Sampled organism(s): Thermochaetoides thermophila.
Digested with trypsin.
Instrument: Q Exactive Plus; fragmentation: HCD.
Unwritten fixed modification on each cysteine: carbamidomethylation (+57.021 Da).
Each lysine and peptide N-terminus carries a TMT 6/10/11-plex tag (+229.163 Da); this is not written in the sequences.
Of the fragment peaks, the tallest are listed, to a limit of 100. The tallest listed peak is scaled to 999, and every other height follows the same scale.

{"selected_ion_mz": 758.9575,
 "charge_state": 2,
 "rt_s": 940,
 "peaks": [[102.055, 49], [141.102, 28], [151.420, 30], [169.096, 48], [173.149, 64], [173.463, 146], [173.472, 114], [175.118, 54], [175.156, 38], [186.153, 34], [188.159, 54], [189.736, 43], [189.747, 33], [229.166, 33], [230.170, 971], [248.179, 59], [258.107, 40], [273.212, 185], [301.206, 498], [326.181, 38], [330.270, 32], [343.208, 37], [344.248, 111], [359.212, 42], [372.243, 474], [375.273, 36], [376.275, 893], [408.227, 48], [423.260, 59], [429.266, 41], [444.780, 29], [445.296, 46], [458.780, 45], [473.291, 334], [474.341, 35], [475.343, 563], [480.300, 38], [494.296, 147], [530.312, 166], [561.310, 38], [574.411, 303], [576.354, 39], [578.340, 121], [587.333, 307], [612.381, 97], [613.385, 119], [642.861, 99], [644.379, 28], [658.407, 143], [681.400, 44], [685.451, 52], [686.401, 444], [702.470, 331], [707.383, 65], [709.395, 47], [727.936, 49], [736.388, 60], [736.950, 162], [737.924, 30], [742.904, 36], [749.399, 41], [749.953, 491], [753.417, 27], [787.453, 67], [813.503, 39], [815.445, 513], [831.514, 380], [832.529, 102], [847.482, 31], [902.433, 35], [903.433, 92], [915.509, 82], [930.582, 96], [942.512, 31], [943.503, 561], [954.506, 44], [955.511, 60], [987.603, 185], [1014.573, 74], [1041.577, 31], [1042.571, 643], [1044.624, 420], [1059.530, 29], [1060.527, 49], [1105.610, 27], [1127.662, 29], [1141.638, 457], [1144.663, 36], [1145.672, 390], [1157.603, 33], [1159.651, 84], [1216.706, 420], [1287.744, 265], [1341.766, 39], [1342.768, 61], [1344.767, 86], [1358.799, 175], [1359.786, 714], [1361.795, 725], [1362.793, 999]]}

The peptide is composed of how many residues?
Peptide length = 11 residues.

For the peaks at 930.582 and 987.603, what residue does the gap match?
The match is glycine (G): gap 57.021, residue mass 57.021.

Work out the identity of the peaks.
376.28 (y1), 475.34 (y2), 574.41 (y3), 702.47 (y4), 831.51 (y5), 930.58 (y6), 987.60 (y7), 1044.62 (y8), 1145.67 (y9), 1216.71 (y10), 301.21 (b1), 372.24 (b2), 473.29 (b3), 530.31 (b4), 587.33 (b5), 686.40 (b6), 815.45 (b7), 943.50 (b8), 1042.57 (b9), 1141.64 (b10), 813.50 (y5-H2O), 1127.66 (y9-H2O), 273.21 (a1), 344.25 (a2), 445.30 (a3), 658.41 (a6), 787.45 (a7), 915.51 (a8), 1014.57 (a9), 749.95 (prec-H2O++), 258.11 (int(EQ)), 102.06 (Imm-E), 230.17 (tag ion)

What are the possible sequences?
AATGGVEQVVK - 99%
Likely interfering peptide: ETTPEDVGIPAR (2+), giving 175.12 (y1), 343.21 (y3), 561.31 (b3), 612.38 (y6), 902.43 (b6)